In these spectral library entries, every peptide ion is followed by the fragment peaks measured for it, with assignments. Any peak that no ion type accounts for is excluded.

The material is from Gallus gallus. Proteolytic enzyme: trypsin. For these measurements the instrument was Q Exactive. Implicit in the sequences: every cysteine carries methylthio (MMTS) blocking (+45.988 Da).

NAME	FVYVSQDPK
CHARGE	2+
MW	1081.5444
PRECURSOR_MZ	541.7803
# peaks
120.081   999 <Imm-F>,
130.084   130 <y1-NH3>,
136.076   328 <Imm-Y>,
147.112   225 <y1>,
219.149   631 <a2>,
247.141   185 <b2>,
359.194   46 <y3>,
410.206   33 <b3>,
574.281   194 <y5>,
673.353   122 <y6>,
836.416   343 <y7>
$$$$
Chance of being right: 98%

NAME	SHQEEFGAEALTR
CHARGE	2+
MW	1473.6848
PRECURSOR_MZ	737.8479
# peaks
101.071   112 <Imm-Q>,
110.072   151 <Imm-H>,
120.081   56 <Imm-F>,
175.119   182 <y1>,
197.105   176 <a2>,
225.098   999 <b2>,
276.165   31 <y2>,
335.145   63 <b3-H2O>,
353.156   221 <b3>,
482.199   77 <b4>,
589.329   49 <y5>,
611.242   81 <b5>,
616.798   61 <y11-H2O^2+>,
694.334   158 <y12^2+>,
717.390   218 <y7>,
729.336   100 <p-NH3^2+>,
864.458   257 <y8>,
993.500   239 <y9>,
1104.531   47 <y10-H2O>,
1122.543   409 <y10>,
1233.581   243 <y11-NH3>,
1250.601   515 <y11>
$$$$
Chance of being right: 99%

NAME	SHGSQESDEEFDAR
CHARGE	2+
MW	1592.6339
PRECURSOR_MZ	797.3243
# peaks
110.072   170 <Imm-H>,
158.092   27 <y1-NH3>,
167.091   79 <int HG-CO>,
175.119   132 <y1>,
195.088   125 <int HG>,
197.104   204 <a2>,
225.098   999 <b2>,
229.130   27 <y2-NH3>,
246.156   737 <y2>,
264.109   60 <b3-H2O>,
282.120   227 <b3>,
361.183   41 <y3>,
479.201   38 <b5-H2O>,
497.211   66 <b5>,
508.252   64 <y4>,
598.257   20 <a6>,
608.238   22 <b6-H2O>,
626.254   70 <b6>,
637.294   68 <y5>,
744.800   56 <y13-H2O^2+>,
753.807   249 <y13^2+>,
766.337   176 <y6>,
788.313   124 <p-H2O^2+>,
828.309   44 <b8>,
881.363   62 <y7>,
968.394   201 <y8>,
1097.439   175 <y9>,
1208.470   56 <y10-NH3>,
1225.497   114 <y10>,
1312.528   214 <y11>,
1348.498   75 <b12>,
1351.535   84 <y12-H2O>,
1369.550   894 <y12>
$$$$
Chance of being right: 99%

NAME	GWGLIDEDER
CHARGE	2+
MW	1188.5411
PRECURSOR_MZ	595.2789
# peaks
102.055   167 <Imm-E>,
112.087   50 <Imm-R-NH3>,
159.090   320 <Imm-W>,
175.119   431 <y1>,
216.114   522 <a2>,
301.129   406 <b3>,
304.161   590 <y2>,
386.216   39 <a4>,
414.214   48 <b4>,
419.192   53 <y3>,
548.224   210 <y4>,
663.257   395 <y5>,
776.341   627 <y6>,
889.424   144 <y7>,
946.452   999 <y8>
$$$$
Chance of being right: 99%